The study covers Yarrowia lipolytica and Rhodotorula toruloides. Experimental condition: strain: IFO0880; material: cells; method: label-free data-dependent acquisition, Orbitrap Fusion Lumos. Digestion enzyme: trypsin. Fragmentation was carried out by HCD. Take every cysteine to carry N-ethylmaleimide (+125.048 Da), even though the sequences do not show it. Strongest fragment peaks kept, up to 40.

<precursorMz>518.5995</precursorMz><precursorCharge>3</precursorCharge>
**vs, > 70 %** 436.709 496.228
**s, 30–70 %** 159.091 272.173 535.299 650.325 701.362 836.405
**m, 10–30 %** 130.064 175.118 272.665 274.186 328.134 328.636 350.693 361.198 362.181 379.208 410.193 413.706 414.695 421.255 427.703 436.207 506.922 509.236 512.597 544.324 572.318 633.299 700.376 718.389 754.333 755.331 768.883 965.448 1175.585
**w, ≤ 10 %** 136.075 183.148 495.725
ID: QLHPIEWDNFVR, 99%
Mods: none | Elemental formula: C72H104N20O19 | Precursor mass error: -1.3 ppm | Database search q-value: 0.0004 | Neutral mass: 1552.777 Da | Stretches of unproven order: Q1-H3, P4-I5
Fragment annotation:
650.325 → y5
535.299 → y4
159.091 → Imm-W
836.405 → y6
701.362 → b6-17
718.389 → b6
965.448 → y7
755.331 → int. PIEWDN
361.198 → b3-18
362.181 → b3-17
421.255 → y3
410.193 → y6-17^2+
512.597 → prec-18^3+
572.318 → b5-17
379.208 → b3
274.186 → y2
175.118 → y1
700.376 → b6-18
1175.585 → y9
633.299 → y5-17
350.693 → b6-18^2+